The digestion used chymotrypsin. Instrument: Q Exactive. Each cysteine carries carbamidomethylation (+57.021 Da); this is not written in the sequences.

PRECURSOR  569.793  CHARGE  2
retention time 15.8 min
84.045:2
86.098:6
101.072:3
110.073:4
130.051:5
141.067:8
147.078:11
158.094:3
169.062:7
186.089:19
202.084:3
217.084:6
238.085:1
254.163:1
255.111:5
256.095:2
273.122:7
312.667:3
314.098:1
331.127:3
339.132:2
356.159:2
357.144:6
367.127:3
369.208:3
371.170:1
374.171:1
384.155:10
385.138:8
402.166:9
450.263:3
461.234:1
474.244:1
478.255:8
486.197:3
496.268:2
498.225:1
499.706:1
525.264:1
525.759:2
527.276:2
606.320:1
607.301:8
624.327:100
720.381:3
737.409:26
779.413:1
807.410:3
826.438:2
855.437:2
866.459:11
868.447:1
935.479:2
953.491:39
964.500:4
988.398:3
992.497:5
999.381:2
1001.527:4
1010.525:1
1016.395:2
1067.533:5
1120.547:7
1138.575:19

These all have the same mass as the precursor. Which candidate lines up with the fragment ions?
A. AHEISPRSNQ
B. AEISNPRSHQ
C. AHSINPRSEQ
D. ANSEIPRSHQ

The answer is ANSEIPRSHQ, option D. b and y ions that find a matching peak: 3 for A, 8 for B, 3 for C and 15 for D.

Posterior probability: 98%
Peaks accounted for:
84.045  immonium E-H2O
86.098  immonium L/I
101.072  immonium Q
110.073  immonium H
130.051  y1-NH3
147.078  y1
158.094  a2
169.062  b2-NH3
186.089  b2
202.084  internal NS
217.084  internal SE
254.163  internal PR
255.111  b3-H2O
256.095  b3-NH3
273.122  b3
312.667  y5++
331.127  internal NSE
369.208  y6++
371.170  y3
374.171  a4
384.155  b4-H2O
385.138  b4-NH3
402.166  b4
478.255  internal PRSH
498.225  b5-NH3
525.264  y9-H2O++
525.759  y9-NH3++
527.276  y4
606.320  y5-H2O
607.301  y5-NH3
624.327  y5
720.381  y6-NH3
737.409  y6
855.437  b8
866.459  y7
935.479  y8-H2O
953.491  y8
964.500  a9
992.497  b9
1067.533  y9
1138.575  p